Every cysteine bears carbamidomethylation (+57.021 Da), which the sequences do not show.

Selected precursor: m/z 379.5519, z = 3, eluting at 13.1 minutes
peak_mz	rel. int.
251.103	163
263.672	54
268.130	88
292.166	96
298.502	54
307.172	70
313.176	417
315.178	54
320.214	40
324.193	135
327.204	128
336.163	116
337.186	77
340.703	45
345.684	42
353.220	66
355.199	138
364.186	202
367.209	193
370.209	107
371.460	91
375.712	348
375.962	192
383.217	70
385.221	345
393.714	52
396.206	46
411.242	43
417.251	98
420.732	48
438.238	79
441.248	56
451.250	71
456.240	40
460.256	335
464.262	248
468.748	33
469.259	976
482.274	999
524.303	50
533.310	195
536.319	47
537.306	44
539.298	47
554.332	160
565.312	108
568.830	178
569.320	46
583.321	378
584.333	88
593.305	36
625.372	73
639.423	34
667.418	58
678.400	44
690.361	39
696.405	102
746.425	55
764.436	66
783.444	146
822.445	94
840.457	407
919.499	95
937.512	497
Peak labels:
* 385.221 = y3 +HTK
* 482.274 = y4 +P
* 583.321 = y5 +T
* 292.166 = y5(2+)
* 696.405 = y6 +I
* 783.444 = y7 +S
* 840.457 = y8 +G
* 420.732 = y8(2+)
* 937.512 = y9 +P
* 469.259 = y9(2+)
* 313.176 = y9(3+)
* 533.310 = y10(2+) +K
* 441.248 = b5
* 554.332 = b6 +I
* 367.209 = y3-H2O
* 464.262 = y4-H2O
* 565.312 = y5-H2O
* 678.400 = y6-H2O
* 383.217 = y7-H2O(2+)
* 822.445 = y8-H2O
* 919.499 = y9-H2O
* 460.256 = y9-H2O(2+)
* 524.303 = y10-H2O(2+)
* 337.186 = b4-NH3
* 536.319 = b6-H2O
* 537.306 = b6-NH3
* 568.830 = precursor(2+)
* 355.199 = internal PGSI
* 370.209 = internal KPGS
Candidate: AKPGSITPHTK [near certain, 99%]
Modifications: none | Molecular formula: C50H85N15O15 | Mass error: -1.0 ppm | Bonds covered: 8 of 10 | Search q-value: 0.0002 | Order taken from the database: H9-K11

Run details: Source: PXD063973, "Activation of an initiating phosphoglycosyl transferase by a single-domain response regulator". Sample source (organism): Myxococcus xanthus DK 1622. Enzymatic digestion was performed using trypsin. Measured on Orbitrap Exploris 480 (HCD).